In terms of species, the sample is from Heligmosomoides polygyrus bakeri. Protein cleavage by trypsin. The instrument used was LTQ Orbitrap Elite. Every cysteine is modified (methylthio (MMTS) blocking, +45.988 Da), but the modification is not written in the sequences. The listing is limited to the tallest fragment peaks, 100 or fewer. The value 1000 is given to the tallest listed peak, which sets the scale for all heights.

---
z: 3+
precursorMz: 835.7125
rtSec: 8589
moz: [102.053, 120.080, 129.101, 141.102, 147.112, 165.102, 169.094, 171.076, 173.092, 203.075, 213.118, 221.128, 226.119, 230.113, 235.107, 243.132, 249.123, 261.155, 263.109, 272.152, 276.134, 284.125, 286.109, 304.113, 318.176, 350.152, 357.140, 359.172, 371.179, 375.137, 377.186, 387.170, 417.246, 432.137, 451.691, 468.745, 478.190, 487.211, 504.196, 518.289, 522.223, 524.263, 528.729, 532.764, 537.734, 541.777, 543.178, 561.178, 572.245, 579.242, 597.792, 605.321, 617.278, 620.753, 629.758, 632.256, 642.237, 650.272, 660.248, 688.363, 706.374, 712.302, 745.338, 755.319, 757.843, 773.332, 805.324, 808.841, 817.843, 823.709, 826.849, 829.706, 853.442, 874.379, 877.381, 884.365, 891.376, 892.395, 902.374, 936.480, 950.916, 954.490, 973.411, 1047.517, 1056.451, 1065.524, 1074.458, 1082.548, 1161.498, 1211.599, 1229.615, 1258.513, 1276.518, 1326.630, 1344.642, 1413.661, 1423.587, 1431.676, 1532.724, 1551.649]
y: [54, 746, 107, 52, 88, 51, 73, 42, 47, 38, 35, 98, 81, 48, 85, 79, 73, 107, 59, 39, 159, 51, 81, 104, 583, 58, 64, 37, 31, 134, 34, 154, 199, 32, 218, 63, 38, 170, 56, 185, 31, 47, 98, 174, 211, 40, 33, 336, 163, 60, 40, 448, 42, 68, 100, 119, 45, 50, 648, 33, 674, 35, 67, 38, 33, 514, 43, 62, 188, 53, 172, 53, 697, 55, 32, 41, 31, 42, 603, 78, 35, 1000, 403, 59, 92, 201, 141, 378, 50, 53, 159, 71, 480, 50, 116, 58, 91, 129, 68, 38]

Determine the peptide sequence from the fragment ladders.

The precursor sits at m/z 835.7125 with charge 3+, so the neutral mass is 2504.116 Da.

Starting from water plus a proton (19.018), the y series reads from the C-terminus:
y1 147.112: +128.094 = K
y2 261.155: +114.043 = N
y3 318.176: +57.021 = G
y4 417.246: +99.070 = V
y5 518.289: +101.043 = T
y6 605.321: +87.032 = S
y7 706.374: +101.053 = T
y8 853.442: +147.068 = F
y9 954.490: +101.048 = T
y10 1082.548: +128.058 = Q
y11 1229.615: +147.067 = F
y12 1344.642: +115.027 = D
y13 1431.676: +87.034 = S
y14 1532.724: +101.048 = T
The last y ion falls 972.40 short of MH+, which corresponds to unidentified residues

Take a proton (1.007) as the start and read the b series from the N-terminus:
b2 169.094: +168.087 = a mass that would fit A + P
b3 226.119: +57.025 = G
b5 432.137: +206.018 = a mass that would fit C(+45.99) + G
b6 561.178: +129.041 = E
b7 660.248: +99.070 = V
b8 773.332: +113.084 = L/I
b9 902.374: +129.042 = E
b10 973.411: +71.037 = A
b11 1074.458: +101.047 = T
b12 1161.498: +87.040 = S
b13 1276.518: +115.020 = D
b14 1423.587: +147.069 = F
b15 1551.649: +128.062 = Q

These steps get as far as <168.087>G<206.018>EVLEATSDFQTFTSTVGNK, leaving the gaps open. Each L may be isoleucine.

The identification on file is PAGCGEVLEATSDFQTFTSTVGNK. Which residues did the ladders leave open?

- PA: calculated 168.090, observed 168.087
- C(mmts)G: calculated 206.018, observed 206.018
Calculated mass 2504.120 Da; observed 2504.116 Da.

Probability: 99%
Assignments: imm(F) (120.080), y1-H2O (129.101), a2 (141.102), y1 (147.112), b2 (169.094), internal AT (173.092), internal TF-CO (221.128), b3 (226.119), internal QT (230.113), internal LE (243.132), internal TF (249.123), y2 (261.155), internal FQ (276.134), internal TSD (304.113), y3 (318.176), y4 (417.246), b5 (432.137), y9-H2O²⁺ (468.745), internal SDFQ (478.190), y5 (518.289), y10²⁺ (541.777), b6 (561.178), y6 (605.321), a7 (632.256), b7-H2O (642.237), b7 (660.248), y7-H2O (688.363), y7 (706.374), a8 (745.338), b8-H2O (755.319), b8 (773.332), prec-H2O³⁺ (829.706), y8 (853.442), a9 (874.379), b9-H2O (884.365), b9 (902.374), y9-H2O (936.480), y9 (954.490), b10 (973.411), b11-H2O (1056.451), y10-NH3 (1065.524), b11 (1074.458), y10 (1082.548), b12 (1161.498), y11-H2O (1211.599), y11 (1229.615), b13-H2O (1258.513), b13 (1276.518), y12-H2O (1326.630), y12 (1344.642), y13-H2O (1413.661), b14 (1423.587), y13 (1431.676), y14 (1532.724), b15 (1551.649)